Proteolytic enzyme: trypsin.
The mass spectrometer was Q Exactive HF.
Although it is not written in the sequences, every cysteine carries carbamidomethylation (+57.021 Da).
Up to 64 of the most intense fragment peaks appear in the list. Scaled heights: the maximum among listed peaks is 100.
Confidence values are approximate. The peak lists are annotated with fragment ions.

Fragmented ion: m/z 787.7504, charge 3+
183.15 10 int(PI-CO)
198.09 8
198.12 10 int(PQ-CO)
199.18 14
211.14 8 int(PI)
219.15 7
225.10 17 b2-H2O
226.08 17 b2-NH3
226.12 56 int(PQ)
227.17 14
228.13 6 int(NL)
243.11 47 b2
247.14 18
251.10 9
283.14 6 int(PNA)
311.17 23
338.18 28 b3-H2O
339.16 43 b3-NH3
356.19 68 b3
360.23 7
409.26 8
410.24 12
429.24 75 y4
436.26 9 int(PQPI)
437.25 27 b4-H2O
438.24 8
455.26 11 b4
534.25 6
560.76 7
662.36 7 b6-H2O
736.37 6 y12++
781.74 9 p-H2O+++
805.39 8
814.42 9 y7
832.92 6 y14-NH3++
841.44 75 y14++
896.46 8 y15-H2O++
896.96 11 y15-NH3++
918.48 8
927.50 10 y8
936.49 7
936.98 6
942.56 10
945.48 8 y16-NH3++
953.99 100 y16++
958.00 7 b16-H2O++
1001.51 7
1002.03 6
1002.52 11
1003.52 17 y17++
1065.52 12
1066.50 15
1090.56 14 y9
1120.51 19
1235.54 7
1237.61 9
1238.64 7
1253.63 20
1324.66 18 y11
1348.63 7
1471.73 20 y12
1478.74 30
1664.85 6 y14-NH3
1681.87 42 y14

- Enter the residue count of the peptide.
  20 residues long.

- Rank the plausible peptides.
  QNLVPQPIFSFYLNRDPNAK
Confidence: 0.99

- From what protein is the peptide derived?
  Peptidase A1 domain-containing protein (100114169, A0A7M7G1X4), residues 196 to 215.

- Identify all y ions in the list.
  y4, y7, y8, y9, y11, y12, y14, y16 and y17.

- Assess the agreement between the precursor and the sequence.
  Expected m/z 787.7498; deviation +0.7 ppm.

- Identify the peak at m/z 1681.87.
  Peak m/z 1681.87 -> y14: the last 14 residues (PIFSFYLNRDPNAK), charge 1+.